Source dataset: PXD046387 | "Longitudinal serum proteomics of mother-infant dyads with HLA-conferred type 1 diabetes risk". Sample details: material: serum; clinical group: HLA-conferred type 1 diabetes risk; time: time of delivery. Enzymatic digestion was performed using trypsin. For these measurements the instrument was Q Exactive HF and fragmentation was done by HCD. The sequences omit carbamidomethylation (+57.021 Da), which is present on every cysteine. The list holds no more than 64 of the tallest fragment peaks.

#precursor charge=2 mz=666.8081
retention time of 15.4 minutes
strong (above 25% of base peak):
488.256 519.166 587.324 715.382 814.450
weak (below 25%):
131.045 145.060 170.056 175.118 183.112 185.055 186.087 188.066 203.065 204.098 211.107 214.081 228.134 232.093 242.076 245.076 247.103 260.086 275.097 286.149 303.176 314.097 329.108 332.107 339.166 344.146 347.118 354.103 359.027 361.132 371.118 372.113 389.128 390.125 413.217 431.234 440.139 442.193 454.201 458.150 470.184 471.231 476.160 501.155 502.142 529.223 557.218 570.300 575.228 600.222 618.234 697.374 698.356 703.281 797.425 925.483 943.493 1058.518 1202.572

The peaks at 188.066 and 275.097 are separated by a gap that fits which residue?
Between the peaks lies a gap of 87.031, matching serine (S), for which the residue mass is 87.032.

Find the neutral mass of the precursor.
1331.602 Da, which is the difference m/z − 1.00728 multiplied by 2.

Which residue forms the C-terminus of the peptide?
R = arginine.

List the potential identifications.
  [+43.0058]-SGSDEVQVGQQR - probable

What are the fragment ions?
131.05 -> b1 | 145.06 -> int GS | 170.06 -> b2-H2O | 175.12 -> y1 | 185.06 -> int SD-H2O | 186.09 -> int GQ | 188.07 -> b2 | 203.07 -> int SD | 228.13 -> int VQ | 242.08 -> int GSD-H2O | 245.08 -> int DE | 247.10 -> a3 | 260.09 -> int GSD | 275.10 -> b3 | 286.15 -> y2-NH3 | 303.18 -> y2 | 314.10 -> int SDE-H2O | 332.11 -> int SDE | 344.15 -> int DEV | 372.11 -> b4-H2O | 389.13 -> int GSDE | 390.13 -> b4 | 431.23 -> y3 | 471.23 -> y4-NH3 | 488.26 -> y4 | 501.16 -> b5-H2O | 519.17 -> b5 | 570.30 -> y5-NH3 | 587.32 -> y5 | 600.22 -> b6-H2O | 618.23 -> b6 | 698.36 -> y6-NH3 | 715.38 -> y6 | 797.43 -> y7-NH3 | 814.45 -> y7 | 925.48 -> y8-H2O | 943.49 -> y8 | 1058.52 -> y9 | 1202.57 -> y11

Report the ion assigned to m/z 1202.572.
The peak at m/z 1202.572 comes from y11, that is, the last 11 residues (GSDEVQVGQQR), charge 1+.

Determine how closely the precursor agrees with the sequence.
Calc. m/z 666.8106, error -3.7 ppm.

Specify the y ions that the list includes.
y1, y2, y3, y4, y5, y6, y7, y8, y9 and y11.